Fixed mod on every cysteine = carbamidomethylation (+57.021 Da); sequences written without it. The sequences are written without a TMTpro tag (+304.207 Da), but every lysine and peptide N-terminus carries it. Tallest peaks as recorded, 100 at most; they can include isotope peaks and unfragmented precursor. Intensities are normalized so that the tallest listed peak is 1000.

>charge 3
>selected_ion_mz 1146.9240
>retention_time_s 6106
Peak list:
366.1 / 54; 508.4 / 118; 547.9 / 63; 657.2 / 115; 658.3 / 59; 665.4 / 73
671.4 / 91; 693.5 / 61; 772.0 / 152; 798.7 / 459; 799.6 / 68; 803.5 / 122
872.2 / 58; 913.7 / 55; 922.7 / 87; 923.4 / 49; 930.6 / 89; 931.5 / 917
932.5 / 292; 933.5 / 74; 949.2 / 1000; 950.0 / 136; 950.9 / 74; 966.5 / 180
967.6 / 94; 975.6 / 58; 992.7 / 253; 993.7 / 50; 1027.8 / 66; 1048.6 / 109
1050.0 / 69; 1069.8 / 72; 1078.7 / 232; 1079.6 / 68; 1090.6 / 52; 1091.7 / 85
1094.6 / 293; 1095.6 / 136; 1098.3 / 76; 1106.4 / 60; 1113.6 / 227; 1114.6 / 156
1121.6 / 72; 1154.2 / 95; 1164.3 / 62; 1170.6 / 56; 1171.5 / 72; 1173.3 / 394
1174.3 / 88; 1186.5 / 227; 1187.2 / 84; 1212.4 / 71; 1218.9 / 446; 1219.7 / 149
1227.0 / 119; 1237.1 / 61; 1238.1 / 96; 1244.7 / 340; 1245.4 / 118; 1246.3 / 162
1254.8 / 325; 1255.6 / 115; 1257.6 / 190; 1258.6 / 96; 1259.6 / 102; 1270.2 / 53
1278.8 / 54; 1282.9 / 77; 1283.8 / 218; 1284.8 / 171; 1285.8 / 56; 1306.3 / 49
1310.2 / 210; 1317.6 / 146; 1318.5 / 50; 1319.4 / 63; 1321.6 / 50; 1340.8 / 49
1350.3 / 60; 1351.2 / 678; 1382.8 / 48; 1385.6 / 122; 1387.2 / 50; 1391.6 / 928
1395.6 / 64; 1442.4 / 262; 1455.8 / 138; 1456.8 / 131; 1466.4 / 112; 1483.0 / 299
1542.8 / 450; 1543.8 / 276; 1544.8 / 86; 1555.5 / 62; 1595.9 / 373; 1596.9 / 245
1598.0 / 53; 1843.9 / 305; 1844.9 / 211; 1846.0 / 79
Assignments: y2+ +GK (508.4) | y3+ +Y (671.4) | y5+ +PY (931.5) | y6+ +Y (1094.6) | y6++ (547.9) | y7+ +Y (1257.6) | y8+ +Q (1385.6) | y8++ (693.5) | y10+ +PL (1595.9) | y10++ (798.7) | y13++ +PGF (949.2) | y14++ +S (992.7) | y15++ +N[+0.9840] (1050.0) | y16++ +G (1078.7) | y19++ +FGL (1237.1) | b5+ (803.5) | b6+ +Y (966.5) | b7+ +F (1113.6) | b8+ +G (1170.6) | b9+ +L (1283.8) | b10+ +G (1340.8) | b11+ +N[+0.9840] (1455.8) | b12+ +S (1542.8) | b12++ (772.0) | b15+ +PGF (1843.9) | b15++ (922.7) | b17++ +PL (1027.8) | b18++ +Q (1091.7) | b19++ +Y (1173.3) | b20++ +Y (1254.8) | b23++ +PYY (1466.4) | y5+ iso1 (932.5) | b6+ iso1 (967.6) | b7+ iso1 (1114.6) | y7+ iso1 (1258.6) | b9+ iso1 (1284.8) | b11+ iso1 (1456.8) | b12+ iso1 (1543.8) | y10+ iso1 (1596.9) | b15+ iso1 (1844.9)
Peptide call: VGNVEYFGLGN[+0.9840]SPGFPLQYYPYYGK
Posterior probability: 98%
Modifications: deamidation on N11
Calculated monoisotopic mass: 3437.7469 Da
Matched intensity: 54%
Bonds covered: 15 of 24
Taxon: Homo sapiens
Precursor neutral mass: 3437.750 Da

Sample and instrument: Organism of origin: Homo sapiens. The proteins had been digested by trypsin. Acquisition details: instrument Orbitrap Eclipse, fragmentation CID. The fragment scans are low resolution (about ±0.5 m/z).